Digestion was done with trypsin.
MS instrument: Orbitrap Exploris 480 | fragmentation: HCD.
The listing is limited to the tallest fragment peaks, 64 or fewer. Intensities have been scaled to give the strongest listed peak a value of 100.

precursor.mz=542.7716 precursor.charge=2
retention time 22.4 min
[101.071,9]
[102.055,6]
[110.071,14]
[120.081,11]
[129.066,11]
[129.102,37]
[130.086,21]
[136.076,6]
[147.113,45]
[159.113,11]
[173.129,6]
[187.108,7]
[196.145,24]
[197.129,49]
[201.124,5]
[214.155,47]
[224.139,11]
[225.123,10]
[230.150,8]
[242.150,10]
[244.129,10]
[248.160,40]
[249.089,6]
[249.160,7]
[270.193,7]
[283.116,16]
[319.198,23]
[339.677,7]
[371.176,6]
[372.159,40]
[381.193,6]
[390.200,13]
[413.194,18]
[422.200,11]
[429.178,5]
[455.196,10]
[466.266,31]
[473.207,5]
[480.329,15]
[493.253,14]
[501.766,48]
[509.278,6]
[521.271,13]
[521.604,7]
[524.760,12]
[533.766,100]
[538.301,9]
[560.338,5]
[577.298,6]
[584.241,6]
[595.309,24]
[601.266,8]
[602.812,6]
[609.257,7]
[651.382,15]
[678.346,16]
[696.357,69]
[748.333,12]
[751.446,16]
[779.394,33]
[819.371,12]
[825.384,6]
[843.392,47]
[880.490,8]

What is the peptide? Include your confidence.
QIM[Oxidation]TEFATK
P(correct): 0.99

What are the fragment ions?
ion	m/z
a1	101.071
E immonium	102.055
F immonium	120.081
y1-18	129.102
y1-17	130.086
y1	147.113
a2	214.155
b2-18	224.139
b2-17	225.123
y2-18	230.150
b2	242.150
y2	248.160
internal M[Oxidation]T	249.089
y3	319.198
y6-18^2	339.677
b3-18	371.176
b3-17	372.159
y7-64^2	390.200
y7-18^2	413.194
y7^2	422.200
y4	466.266
b4-17	473.207
precursor-18^2	533.766
y5-18	577.298
y5	595.309
b5-18	601.266
y6-18	678.346
y6	696.357
b6-18	748.333
y7-64	779.394
b7-18	819.371
y7-18	825.384
y7	843.392
Apparently also in the isolation window: RIPIVGDEHADM[Oxidation]EK, charge 3, m/z 542.60; its peaks: b2 270.193, b4 480.329, y5 609.257, b7 751.446, b8 880.490